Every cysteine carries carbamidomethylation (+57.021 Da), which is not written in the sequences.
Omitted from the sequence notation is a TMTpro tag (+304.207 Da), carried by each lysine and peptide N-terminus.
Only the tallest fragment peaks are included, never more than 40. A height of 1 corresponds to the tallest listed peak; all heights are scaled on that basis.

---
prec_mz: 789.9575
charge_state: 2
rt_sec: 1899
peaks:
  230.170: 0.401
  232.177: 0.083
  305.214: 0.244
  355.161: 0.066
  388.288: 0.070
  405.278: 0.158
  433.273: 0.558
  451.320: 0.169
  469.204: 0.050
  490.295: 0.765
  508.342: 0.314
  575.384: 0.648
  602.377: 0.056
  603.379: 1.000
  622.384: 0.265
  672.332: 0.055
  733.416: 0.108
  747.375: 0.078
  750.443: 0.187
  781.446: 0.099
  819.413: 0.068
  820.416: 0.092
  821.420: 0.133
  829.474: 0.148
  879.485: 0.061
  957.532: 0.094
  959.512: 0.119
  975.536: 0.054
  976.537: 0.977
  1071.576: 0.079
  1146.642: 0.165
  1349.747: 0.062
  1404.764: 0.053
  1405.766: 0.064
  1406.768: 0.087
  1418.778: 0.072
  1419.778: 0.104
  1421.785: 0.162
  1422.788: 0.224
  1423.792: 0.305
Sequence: QGLPEQNGK
Estimated confidence: 99%
Alternative assignments: -
Calculated mass: 1577.9023 Da | Backbone bonds with an ion: 8 of 8 | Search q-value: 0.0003 | Measured neutral mass: 1577.900 Da | Residues the ladder does not order: none
Annotated peaks:
305.214: whole tag
355.161: internal PEQ
405.278: a1
433.273: b1
451.320: y1
469.204: internal PEQN
490.295: b2
508.342: y2
575.384: a3
603.379: b3
622.384: y3
733.416: y4-NH3
750.443: y4
781.446: parent-NH3(2+)
829.474: b5
879.485: y5
957.532: b6
959.512: y6-NH3
976.537: y6
1071.576: b7
1146.642: y8

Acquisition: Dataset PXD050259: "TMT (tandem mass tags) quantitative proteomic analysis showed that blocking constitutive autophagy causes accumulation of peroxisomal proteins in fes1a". The analysed material came from Arabidopsis thaliana. Sample conditions: material: seedlings; medium: MS solid medium. The digesting enzyme was trypsin. Acquired on Q Exactive HF with HCD.